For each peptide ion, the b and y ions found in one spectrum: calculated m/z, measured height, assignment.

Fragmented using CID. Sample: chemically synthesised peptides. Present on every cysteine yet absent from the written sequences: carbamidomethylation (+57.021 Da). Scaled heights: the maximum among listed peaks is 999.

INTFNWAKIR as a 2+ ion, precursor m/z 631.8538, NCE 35
228.134 126 b2
288.203 181 y2
329.182 119 b3
337.211 5 y5++
394.232 48 y6++
416.298 209 y3
467.767 98 y7++
476.250 19 b4
487.335 367 y4
488.256 85 b8++
518.290 949 y8++
575.312 999 y9++
590.293 60 b5
673.414 383 y5
776.373 45 b6
787.457 600 y6
847.410 34 b7
934.526 400 y7
975.505 40 b8
1035.573 584 y8
1088.589 158 b9
1149.616 36 y9

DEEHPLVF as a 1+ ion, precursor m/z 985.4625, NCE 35
374.119 1 b3
378.239 21 y3
475.292 92 y4
511.178 308 b4
608.231 28 b5
612.350 30 y5
721.315 242 b6
741.393 61 y6
820.384 999 b7
870.436 47 y7

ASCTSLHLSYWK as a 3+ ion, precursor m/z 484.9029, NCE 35
147.113 6 y1
159.076 101 b2
167.100 6 y2++
292.147 1 y4++
319.107 21 b3
333.192 8 y2
348.689 12 y5++
379.169 35 b7++
417.219 38 y6++
420.155 19 b4
435.711 22 b8++
473.761 53 y7++
479.227 511 b9++
496.255 11 y3
507.187 5 b5
517.277 88 y8++
560.758 4 b10++
567.801 567 y9++
583.287 46 y4
647.816 999 y10++
653.798 8 b11++
691.332 377 y11++
696.372 187 y5
757.330 10 b7
833.430 11 y6
870.414 4 b8
946.515 1 y7
957.446 1 b9
1033.547 5 y8
1120.509 3 b10
1134.594 1 y9

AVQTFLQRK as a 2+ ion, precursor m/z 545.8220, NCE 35
171.113 79 b2
272.682 29 y4++
299.171 133 b3
303.214 187 y2
346.216 20 y5++
396.740 75 y6++
400.219 107 b4
431.272 316 y3
460.769 997 y7++
510.303 244 y8++
547.287 2 b5
660.372 55 b6
691.425 611 y5
788.430 17 b7
792.473 999 y6
920.531 442 y7
944.531 157 b8
1019.600 2 y8

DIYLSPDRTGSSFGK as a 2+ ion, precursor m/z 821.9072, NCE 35
229.118 1 b2
351.203 69 y3
392.182 294 b3
420.222 19 y8++
438.235 42 y4
477.736 22 y9++
505.266 114 b4
525.267 41 y5
526.262 89 y10++
531.267 1 b9++
559.777 4 b10++
569.778 243 y11++
582.288 52 y6
592.298 124 b5
603.293 5 b11++
626.320 258 y12++
683.336 96 y7
689.350 19 b6
707.852 706 y13++
748.854 7 b14++
764.394 786 y14++
804.377 129 b7
839.437 385 y8
954.464 35 y9
960.479 67 b8
1051.517 999 y10
1061.526 44 b9
1118.548 40 b10
1138.549 842 y11
1205.580 68 b11
1251.633 210 y12
1292.612 102 b12
1414.696 60 y13
1439.680 162 b13
1496.702 90 b14

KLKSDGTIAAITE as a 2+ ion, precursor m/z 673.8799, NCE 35
242.186 37 b2
249.108 339 y2
315.184 5 b6++
362.192 46 y3
370.281 62 b3
422.250 16 b8++
433.229 42 y4
457.313 104 b4
457.769 104 b9++
493.287 339 b10++
504.266 54 y5
549.830 857 b11++
553.290 6 y11++
572.340 171 b5
600.353 999 b12++
617.350 45 y6
629.362 35 b6
718.398 8 y7
730.409 101 b7
775.420 59 y8
843.493 259 b8
890.447 11 y9
914.531 292 b9
977.479 41 y10
985.568 495 b10
1098.652 696 b11
1105.573 52 y11
1199.699 156 b12
1218.658 118 y12

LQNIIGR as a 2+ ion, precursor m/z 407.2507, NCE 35
175.119 34 y1
232.140 136 y2
242.150 448 b2
286.679 5 y5++
345.224 251 y3
350.709 62 y6++
356.193 98 b3
458.309 124 y4
469.277 118 b4
572.352 999 y5
582.361 48 b5
639.382 14 b6
700.410 35 y6

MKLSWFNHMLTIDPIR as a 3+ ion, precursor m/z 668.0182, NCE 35
193.132 1 y3++
230.633 4 b4++
260.143 80 b2
288.203 6 y2
307.187 6 y5++
373.227 67 b3
385.256 370 y3
397.207 14 b6++
414.253 11 y7++
454.228 20 b7++
460.259 41 b4
500.283 110 y4
522.758 80 b8++
548.303 45 y9++
588.278 156 b9++
605.324 105 y10++
613.367 135 y5
644.820 223 b10++
646.338 187 b5
678.858 28 y11++
695.344 87 b11++
714.414 257 y6
751.886 49 b12++
771.898 153 y12++
793.407 59 b6
809.399 521 b13++
815.414 345 y13++
827.499 300 y7
871.956 999 y14++
907.449 45 b7
914.468 40 b15++
936.003 40 y15++
958.539 82 y8
1044.508 33 b8
1095.598 11 y9
1175.549 9 b9
1209.641 9 y10
1288.633 2 b10
1389.681 3 b11
1502.765 1 b12

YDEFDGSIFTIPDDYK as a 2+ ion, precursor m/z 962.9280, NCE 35
279.098 2 b2
310.176 27 y2
408.140 12 b3
425.203 24 y3
540.230 9 y4
555.209 10 b4
556.287 3 y9++
637.283 999 y5
670.235 29 b5
685.827 1 y12++
727.257 11 b6
750.367 125 y6
759.362 2 y13++
814.289 23 b7
851.415 119 y7
881.396 7 y15++
927.373 77 b8
998.483 226 y8
1074.442 38 b9
1111.567 62 y9
1175.489 49 b10
1198.599 21 y10
1255.620 70 y11
1288.573 241 b11
1370.647 38 y12
1385.626 2 b12
1500.653 4 b13
1517.716 18 y13
1615.680 17 b14
1646.758 2 y14
1761.785 2 y15
1778.743 6 b15

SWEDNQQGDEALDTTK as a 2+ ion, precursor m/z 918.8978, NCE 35
274.119 60 b2
349.208 203 y3
403.161 160 b3
446.717 113 y8++
464.235 341 y4
475.227 41 y9++
518.188 114 b4
539.257 43 y10++
577.319 326 y5
603.286 30 y11++
632.231 103 b5
648.356 387 y6
660.307 27 y12++
717.821 156 y13++
760.290 202 b6
777.399 266 y7
782.342 995 y14++
875.382 312 y15++
888.348 395 b7
892.426 204 y8
945.370 37 b8
949.447 999 y9
1060.397 504 b9
1077.506 325 y10
1189.439 105 b10
1205.564 225 y11
1260.476 81 b11
1319.607 277 y12
1373.560 216 b12
1434.634 567 y13
1488.587 192 b13
1563.677 150 y14
1589.635 37 b14
1690.683 38 b15

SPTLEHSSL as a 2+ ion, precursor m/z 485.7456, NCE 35
185.092 445 b2
219.134 208 y2
222.116 1 y4++
286.140 111 b3
306.166 111 y3
333.166 37 b6++
343.179 52 y6++
376.682 124 b7++
393.703 713 y7++
399.224 153 b4
420.198 574 b8++
442.230 999 y8++
443.225 266 y4
528.266 156 b5
572.267 619 y5
665.325 254 b6
685.352 516 y6
752.357 211 b7
786.399 843 y7
839.389 381 b8
883.452 16 y8

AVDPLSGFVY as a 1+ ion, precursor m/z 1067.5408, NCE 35
383.193 2 b4
428.218 1 y3
485.239 1 y4
496.277 16 b5
572.271 22 y5
583.309 65 b6
640.330 57 b7
685.356 5 y6
782.408 281 y7
787.398 764 b8
886.467 999 b9
897.435 88 y8
996.504 1 y9